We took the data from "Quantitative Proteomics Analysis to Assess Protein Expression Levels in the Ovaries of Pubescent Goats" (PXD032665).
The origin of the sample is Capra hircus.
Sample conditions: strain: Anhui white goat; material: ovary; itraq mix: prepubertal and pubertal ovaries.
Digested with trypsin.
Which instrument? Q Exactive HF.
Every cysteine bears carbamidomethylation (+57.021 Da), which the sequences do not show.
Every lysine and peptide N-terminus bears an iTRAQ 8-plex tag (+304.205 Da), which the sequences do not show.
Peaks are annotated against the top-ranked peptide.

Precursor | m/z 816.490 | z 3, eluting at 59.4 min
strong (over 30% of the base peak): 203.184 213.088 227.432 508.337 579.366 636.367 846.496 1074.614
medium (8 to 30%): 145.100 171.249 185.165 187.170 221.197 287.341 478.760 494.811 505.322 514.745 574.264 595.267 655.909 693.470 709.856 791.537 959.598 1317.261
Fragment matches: [(213.088, "internal-DP"), (505.322, "b(2)"), (508.337, "y(2)"), (579.366, "y(3)"), (636.367, "b(3)"), (791.537, "y(5)"), (846.496, "b(5)"), (959.598, "b(6)"), (1074.614, "b(7)")]
Matches:
  SLMPLLDPDSGLLVLAGK: 90%
Matched intensity: 48%